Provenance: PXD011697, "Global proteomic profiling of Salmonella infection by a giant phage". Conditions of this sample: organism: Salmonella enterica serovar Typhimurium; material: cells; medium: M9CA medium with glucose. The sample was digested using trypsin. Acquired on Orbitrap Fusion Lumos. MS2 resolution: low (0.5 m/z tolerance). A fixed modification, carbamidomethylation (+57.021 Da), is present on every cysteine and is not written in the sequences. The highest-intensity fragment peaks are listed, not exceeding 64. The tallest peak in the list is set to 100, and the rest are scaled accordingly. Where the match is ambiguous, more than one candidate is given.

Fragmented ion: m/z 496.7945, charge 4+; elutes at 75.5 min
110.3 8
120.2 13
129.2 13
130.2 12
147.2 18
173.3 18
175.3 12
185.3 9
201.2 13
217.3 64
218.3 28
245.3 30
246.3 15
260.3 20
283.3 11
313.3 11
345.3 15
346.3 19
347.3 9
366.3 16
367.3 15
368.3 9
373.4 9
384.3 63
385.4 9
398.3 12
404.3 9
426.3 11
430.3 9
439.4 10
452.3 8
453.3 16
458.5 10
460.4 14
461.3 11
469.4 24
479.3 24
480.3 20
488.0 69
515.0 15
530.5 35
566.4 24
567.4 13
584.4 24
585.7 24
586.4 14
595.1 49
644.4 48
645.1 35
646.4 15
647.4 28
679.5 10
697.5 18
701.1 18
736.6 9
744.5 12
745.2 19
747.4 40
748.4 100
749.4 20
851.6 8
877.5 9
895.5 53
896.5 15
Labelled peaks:
ion	m/z
imm. H	110.3
y1-H2O	129.2
y1	147.2
y2	260.3
b3	313.3
b4-H2O	366.3
y3	373.4
b4	384.3
b4 isotope	385.4
y4-NH3 or a5	469.4
b5-H2O	479.3
y9++	530.5
b6-H2O	566.4
b6	584.4
y10++	595.1
y11++	644.4
b7-H2O	679.5
b7	697.5
y12++	701.1
y6	736.6
y13++	744.5
y7	851.6
Peptide call: [+26.0157]-KGTAISLVEAHDHLLLLK
Confidence: strong
Mods: an acetaldehyde adduct on the N-terminus
Mass error: -1.4 ppm
Cleavages seen: 12 of 17
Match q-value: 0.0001